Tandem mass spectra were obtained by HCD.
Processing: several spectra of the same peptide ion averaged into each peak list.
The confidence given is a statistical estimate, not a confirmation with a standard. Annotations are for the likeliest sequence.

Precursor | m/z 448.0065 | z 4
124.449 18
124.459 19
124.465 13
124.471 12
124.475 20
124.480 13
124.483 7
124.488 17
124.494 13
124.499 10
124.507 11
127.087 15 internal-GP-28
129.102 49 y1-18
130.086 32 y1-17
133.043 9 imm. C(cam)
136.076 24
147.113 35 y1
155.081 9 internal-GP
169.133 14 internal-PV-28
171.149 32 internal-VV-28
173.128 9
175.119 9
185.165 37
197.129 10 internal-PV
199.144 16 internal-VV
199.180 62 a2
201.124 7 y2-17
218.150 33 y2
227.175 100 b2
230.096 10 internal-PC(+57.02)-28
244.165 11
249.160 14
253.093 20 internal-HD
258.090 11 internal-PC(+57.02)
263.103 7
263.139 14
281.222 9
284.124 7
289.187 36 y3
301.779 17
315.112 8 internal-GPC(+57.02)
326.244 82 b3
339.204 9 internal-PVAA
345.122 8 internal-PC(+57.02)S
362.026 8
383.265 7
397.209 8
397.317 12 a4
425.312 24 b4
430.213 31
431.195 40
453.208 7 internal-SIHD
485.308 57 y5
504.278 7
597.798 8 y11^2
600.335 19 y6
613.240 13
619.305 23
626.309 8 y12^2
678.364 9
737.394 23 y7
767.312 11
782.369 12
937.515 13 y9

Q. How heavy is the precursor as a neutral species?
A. Applying (m/z − 1.00728) × 4 yields 1787.997 Da.

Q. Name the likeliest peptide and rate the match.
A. LLVVIGPC(+57.02)SIHDPVAAK (confidence 99%)

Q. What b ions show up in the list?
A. b2, b3 and b4.

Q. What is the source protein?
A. Phospho-2-dehydro-3-deoxyheptonate aldolase, Phe-sensitive (aroG, P0AB91), residues 54 to 70.